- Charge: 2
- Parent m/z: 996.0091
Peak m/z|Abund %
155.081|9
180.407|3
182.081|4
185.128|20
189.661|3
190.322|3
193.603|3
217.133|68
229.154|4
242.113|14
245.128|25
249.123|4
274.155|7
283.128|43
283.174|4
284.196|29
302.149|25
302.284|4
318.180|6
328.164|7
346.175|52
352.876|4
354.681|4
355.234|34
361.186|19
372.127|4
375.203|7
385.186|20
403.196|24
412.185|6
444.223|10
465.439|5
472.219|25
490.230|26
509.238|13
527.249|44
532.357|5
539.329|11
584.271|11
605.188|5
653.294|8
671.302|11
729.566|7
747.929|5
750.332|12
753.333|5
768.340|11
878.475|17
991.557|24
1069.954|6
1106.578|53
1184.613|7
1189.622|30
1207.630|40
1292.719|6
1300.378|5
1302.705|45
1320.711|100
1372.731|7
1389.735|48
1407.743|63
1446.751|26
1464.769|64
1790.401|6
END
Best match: ALVAIGTHDLDTLSGPFTY (high, 99%)
Modified residues: none; Formula: C91H139N21O29; Calculated mass: 1990.0048 Da; Intensity explained: 79%; Cleavages seen: 12 of 18; Protein match: Phenylalanine--tRNA ligase beta subunit (Farsb, Q9WUA2); Position in protein: 155-173; Taxon: Mus musculus
Fragment assignments: 155.081 [int GP] | 182.081 [y1] | 185.128 [b2] | 217.133 [int PF-CO] | 242.113 [int SGP] | 245.128 [int PF] | 249.123 [int FT] | 283.128 [y2] | 284.196 [b3] | 302.149 [int GPF] | 328.164 [int PFT-H2O] | 346.175 [int PFT] | 355.234 [b4] | 403.196 [int GPFT] | 412.185 [y3-H2O] | 509.238 [y4-H2O] | 527.249 [y4] | 584.271 [y5] | 653.294 [y6-H2O] | 671.302 [y6] | 878.475 [b9] | 991.557 [b10] | 1106.578 [b11] | 1189.622 [b12-H2O] | 1207.630 [b12] | 1292.719 [a13] | 1302.705 [b13-H2O] | 1320.711 [b13] | 1389.735 [b14-H2O] | 1407.743 [b14] | 1446.751 [b15-H2O] | 1464.769 [b15]

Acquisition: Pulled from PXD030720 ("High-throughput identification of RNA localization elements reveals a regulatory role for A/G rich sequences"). Source organism: Mus musculus. The sample was digested using trypsin. Spectra from Q Exactive HF. Note that fragments of known charge are reported as if singly charged.